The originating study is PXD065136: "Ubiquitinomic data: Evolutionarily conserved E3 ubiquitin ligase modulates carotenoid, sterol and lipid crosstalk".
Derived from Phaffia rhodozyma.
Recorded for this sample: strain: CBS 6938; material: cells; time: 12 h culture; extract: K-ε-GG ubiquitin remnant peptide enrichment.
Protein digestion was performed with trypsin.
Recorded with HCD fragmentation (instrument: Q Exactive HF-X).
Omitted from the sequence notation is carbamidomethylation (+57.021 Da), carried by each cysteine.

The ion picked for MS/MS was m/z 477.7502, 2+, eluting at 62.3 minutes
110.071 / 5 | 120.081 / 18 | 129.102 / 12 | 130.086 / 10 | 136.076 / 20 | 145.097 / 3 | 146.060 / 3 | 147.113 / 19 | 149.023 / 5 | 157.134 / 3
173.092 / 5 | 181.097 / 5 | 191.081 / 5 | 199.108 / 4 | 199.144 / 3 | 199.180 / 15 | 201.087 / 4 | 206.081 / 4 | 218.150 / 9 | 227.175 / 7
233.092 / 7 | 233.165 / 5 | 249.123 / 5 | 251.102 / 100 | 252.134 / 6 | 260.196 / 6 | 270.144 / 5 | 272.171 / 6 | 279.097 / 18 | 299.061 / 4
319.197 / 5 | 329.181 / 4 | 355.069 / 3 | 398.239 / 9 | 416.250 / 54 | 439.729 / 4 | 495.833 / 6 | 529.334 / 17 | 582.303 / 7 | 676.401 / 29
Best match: DYFLPTAK (prob. 0.99)
PTMs: none | Formula: C46H67N9O13 | Monoisotopic mass: 953.4858 Da | Precursor mass error: +0.0 ppm | Matched intensity: 76% | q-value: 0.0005 | Protein: 60s ribosomal protein l4 l1 l2 (A0A0F7SLF2) | Protein positions: 274-281 | Species: Phaffia rhodozyma | Precursor neutral mass: 953.486 Da
Explained peaks: 120.081 (immonium F), 129.102 (y1-H2O+), 130.086 (y1-NH3+), 136.076 (immonium Y), 145.097 (int(TA-CO)), 147.113 (y1+), 173.092 (int(TA)), 181.097 (int(PT-H2O)), 199.108 (int(PT)), 218.150 (y2+), 251.102 (a2+), 252.134 (int(PTA-H2O)), 270.144 (int(PTA)), 279.097 (b2+), 319.197 (y3+), 398.239 (y4-H2O+), 416.250 (y4+), 529.334 (y5+), 676.401 (y6+)